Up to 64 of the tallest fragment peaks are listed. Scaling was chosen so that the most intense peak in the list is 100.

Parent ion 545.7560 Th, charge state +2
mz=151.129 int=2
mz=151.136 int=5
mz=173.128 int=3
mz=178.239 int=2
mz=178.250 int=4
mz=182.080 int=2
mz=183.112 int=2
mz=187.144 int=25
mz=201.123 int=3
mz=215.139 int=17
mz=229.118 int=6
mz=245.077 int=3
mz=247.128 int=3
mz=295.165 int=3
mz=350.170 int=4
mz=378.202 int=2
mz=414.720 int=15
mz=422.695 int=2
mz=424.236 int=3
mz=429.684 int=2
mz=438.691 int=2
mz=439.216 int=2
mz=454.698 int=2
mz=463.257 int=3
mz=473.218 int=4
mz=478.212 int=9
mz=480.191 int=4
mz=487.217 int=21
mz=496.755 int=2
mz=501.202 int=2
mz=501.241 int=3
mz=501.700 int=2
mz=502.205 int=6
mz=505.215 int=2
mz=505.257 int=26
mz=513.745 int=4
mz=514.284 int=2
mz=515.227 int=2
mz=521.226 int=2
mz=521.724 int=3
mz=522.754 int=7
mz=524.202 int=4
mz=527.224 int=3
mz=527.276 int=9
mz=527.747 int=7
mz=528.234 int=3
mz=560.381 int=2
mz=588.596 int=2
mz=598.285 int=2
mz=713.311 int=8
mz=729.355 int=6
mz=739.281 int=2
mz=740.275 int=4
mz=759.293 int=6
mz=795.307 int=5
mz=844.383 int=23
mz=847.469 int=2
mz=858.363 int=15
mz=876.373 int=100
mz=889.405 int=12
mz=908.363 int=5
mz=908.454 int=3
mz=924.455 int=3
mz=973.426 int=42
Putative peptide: TLYDHVDEV (confidence 99%)
Elemental formula: C48H71N11O18; Theoretical neutral mass: 1089.4979 Da; Matched intensity: 60%; Backbone bonds with an ion: 6 of 8; From protein: Cleavage stimulation factor subunit 1 (CSTF1, Q05048); Neutral mass: 1089.497 Da
Annotated peaks: y(2) = 247.128, y(5) = 598.285, y(6) = 713.311, y(7) = 876.373, y(7)++ = 438.691, b(2) = 215.139, b(3) = 378.202, b(6) = 729.355, b(7) = 844.383, b(7)++ = 422.695, b(8) = 973.426, b(8)++ = 487.217, y(2)-H2O = 229.118, y(7)-H2O = 858.363, y(7)-H2O++ = 429.684, b(8)-H2O++ = 478.212, a(2) = 187.144, DE internal = 245.077, YDHV internal = 515.227

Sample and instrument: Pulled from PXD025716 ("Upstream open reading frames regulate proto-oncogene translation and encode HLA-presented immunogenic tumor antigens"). Organism of origin: Homo sapiens. Conditions of this sample: material: CD34-enriched hematopoietic progenitor cells from mobilized blood; clinical group: benign (no hematological malignancy); extract: HLA class I peptides (W6/32 immunoaffinity); method: nano-LC-MS/MS, Orbitrap Fusion Lumos, CID, positive. Digestion enzyme: none used. Fragmentation type: CID.